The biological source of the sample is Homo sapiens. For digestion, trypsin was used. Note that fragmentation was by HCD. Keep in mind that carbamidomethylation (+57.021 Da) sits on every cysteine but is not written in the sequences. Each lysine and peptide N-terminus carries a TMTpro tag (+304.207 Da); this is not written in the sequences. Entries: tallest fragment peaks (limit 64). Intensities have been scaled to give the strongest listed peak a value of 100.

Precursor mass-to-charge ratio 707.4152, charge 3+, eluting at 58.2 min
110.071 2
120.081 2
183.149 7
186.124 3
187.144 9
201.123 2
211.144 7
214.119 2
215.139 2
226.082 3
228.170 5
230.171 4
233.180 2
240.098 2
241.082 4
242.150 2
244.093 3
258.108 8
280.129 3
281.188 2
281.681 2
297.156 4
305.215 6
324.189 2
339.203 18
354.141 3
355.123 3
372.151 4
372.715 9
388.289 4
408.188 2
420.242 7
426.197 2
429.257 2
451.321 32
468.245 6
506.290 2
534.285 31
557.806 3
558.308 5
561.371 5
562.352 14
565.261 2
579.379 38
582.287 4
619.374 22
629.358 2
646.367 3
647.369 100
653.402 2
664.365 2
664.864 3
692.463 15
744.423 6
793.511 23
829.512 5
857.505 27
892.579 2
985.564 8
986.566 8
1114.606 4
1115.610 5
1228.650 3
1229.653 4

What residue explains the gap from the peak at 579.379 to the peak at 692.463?
It works out to 113.084, which fits leucine or isoleucine (L/I) (residue mass 113.084).

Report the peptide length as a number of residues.
A total of 13 residues.

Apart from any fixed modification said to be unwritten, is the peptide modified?
No modification to report.

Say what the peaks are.
183.149 is internal LP-CO, 186.124 is internal NV-CO, 187.144 is internal TI-CO, 201.123 is internal VT, 211.144 is internal LP, 214.119 is internal NV, 215.139 is internal TI, 226.082 is internal EN-H2O, 240.098 is internal QE-H2O, 242.150 is internal LQ, 244.093 is internal EN, 258.108 is internal QE, 281.681 is y2-NH3++, 305.215 is whole tag, 339.203 is internal PLQ, 354.141 is internal QEN-H2O, 372.151 is internal QEN, 420.242 is b1, 451.321 is y1, 468.245 is internal PLQE, 506.290 is a2, 534.285 is b2, 561.371 is y2-H2O, 562.352 is y2-NH3, 579.379 is y2, 582.287 is internal PLQEN, 619.374 is a3, 629.358 is b3-H2O, 647.369 is b3, 692.463 is y3, 744.423 is b4, 793.511 is y4, 829.512 is a5, 857.505 is b5, 892.579 is y5, 985.564 is b6, 986.566 is b6 isotope, 1114.606 is b7, 1115.610 is b7 isotope, 1228.650 is b8, 1229.653 is b8 isotope

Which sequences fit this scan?
DNLPLQENVTIQK 99%

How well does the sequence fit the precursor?
Calculated m/z: 707.4117; error: +4.9 ppm.

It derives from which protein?
Kinesin-like protein KIF2C (KIF2C, Q99661), residues 78 to 90.

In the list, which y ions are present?
y1, y2, y3, y4 and y5.